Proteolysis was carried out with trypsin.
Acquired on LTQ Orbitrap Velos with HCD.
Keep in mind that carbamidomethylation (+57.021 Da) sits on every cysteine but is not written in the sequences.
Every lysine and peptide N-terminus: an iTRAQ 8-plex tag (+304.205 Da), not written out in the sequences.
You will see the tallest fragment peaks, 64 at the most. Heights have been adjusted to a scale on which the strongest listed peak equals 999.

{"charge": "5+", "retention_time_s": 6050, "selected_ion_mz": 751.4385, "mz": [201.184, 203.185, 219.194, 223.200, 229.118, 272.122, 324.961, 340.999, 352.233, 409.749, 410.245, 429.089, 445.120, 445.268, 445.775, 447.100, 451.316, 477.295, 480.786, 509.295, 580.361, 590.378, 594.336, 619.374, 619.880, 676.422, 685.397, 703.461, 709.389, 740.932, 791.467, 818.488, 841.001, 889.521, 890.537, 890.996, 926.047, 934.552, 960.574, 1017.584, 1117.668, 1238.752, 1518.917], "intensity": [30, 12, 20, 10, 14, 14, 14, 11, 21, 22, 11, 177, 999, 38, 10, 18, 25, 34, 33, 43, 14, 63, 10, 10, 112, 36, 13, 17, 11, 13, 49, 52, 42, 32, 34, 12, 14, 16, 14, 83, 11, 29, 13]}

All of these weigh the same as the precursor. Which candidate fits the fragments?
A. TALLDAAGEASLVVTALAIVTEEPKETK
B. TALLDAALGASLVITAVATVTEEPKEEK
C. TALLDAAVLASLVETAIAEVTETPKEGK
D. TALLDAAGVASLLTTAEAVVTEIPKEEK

D; TALLDAAGVASLLTTAEAVVTEIPKEEK. For the b and y ions, the match counts are 8 for A, 12 for B, 8 for C and 16 for D.

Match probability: 99%
What each peak is: internal-AEA (272.122), y_1 (451.316), b_2 (477.295), y_2 (580.361), b_3 (590.378), y_5^2 (619.880), y_6^2 (676.422), b_4 (703.461), y_8^2 (791.467), b_5 (818.488), y_9^2 (841.001), b_6 (889.521), y_10^2 (890.537), y_11^2 (926.047), b_7 (960.574), b_8 (1017.584), y_5 (1238.752)